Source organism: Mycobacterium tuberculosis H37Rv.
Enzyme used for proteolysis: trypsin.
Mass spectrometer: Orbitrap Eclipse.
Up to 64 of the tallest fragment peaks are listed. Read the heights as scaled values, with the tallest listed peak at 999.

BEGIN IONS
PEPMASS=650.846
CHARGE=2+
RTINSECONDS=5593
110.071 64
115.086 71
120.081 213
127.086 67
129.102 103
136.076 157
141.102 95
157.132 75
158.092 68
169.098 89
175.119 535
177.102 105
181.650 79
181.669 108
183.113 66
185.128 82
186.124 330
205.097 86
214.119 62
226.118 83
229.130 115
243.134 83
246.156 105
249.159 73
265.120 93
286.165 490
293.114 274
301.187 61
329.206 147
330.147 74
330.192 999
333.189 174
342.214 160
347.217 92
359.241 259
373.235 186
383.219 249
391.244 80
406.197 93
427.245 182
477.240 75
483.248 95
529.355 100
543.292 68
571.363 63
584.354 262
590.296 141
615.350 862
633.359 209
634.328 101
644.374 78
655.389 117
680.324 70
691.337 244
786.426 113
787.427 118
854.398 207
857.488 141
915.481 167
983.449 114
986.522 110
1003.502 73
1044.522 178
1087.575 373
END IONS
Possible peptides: {"NVTENVDQIIR": "99%"}
Cleavages seen: 5 of 10
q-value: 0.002
Protein: Probable long-chain-fatty-acid--AMP ligase FadD30 (fadD30, P9WQ57)
Location: 187-197
Precursor neutral mass: 1299.677 Da
Order taken from the database: N1-V2, N5-V6, D7-I10
Explained peaks:
* 158.092 = y1-NH3
* 175.119 = y1
* 186.124 = a2
* 214.119 = b2
* 644.374 = y5
* 857.488 = y7
* 986.522 = y8
* 1087.575 = y9
Likely co-fragmented peptide: AAIEEMAPQLAR, 2+, precursor 650.34. Ions: y2 246.156, y3 359.241, y5 584.354, y6 655.389, y7 786.426